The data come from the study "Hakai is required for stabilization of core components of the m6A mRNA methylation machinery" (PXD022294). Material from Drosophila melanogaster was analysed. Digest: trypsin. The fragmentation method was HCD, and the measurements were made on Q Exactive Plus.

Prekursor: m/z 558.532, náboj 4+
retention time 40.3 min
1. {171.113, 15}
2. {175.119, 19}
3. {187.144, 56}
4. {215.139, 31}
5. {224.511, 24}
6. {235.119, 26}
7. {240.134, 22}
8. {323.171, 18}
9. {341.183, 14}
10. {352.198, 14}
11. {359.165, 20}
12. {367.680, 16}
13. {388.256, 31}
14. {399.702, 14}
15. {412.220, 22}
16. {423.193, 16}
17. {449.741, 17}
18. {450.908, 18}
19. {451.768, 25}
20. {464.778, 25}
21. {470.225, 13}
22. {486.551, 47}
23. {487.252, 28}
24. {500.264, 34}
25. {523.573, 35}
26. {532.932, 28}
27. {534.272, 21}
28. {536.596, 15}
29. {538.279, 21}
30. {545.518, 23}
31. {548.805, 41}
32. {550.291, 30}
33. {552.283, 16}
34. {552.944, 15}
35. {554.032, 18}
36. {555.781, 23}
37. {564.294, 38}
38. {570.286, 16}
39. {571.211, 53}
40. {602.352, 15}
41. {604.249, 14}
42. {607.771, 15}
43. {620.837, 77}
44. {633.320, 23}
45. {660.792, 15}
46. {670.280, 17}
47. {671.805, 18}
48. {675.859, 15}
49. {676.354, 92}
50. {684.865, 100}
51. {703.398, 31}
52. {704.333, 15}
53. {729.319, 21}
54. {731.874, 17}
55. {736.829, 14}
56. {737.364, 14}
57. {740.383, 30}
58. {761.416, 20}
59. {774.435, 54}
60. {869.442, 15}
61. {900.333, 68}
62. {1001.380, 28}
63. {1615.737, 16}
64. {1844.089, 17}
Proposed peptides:
  KETQM[+15.9949]TQQLQTHKEELSR (prob. 0.99)
Elemental formula: C91H155N29O34S
Explained intensity: 37%
Order not fixed by the main ion series: K1-Q4, M5-Q7, E14-S17
Fragment ions:
| m/z | ion |
|---|---|
| 175.119 | y(1) |
| 240.134 | b(2)-H2O |
| 341.183 | b(3)-H2O |
| 359.165 | b(6)-H2O^2 |
| 423.193 | b(7)-H2O^2 |
| 449.741 | y(7)^2 |
| 470.225 | b(4)-NH3 |
| 487.252 | b(4) |
| 500.264 | y(8)^2 |
| 554.032 | precursor-H2O^4 |
| 555.781 | y(9)-NH3^2 |
| 564.294 | y(9)^2 |
| 570.286 | b(5)-CH4SO |
| 620.837 | y(10)^2 |
| 633.320 | y(5) |
| 675.859 | y(11)-H2O^2 |
| 676.354 | y(11)-NH3^2 |
| 684.865 | y(11)^2 |
| 740.383 | y(12)-NH3^2 |
| 761.416 | y(6) |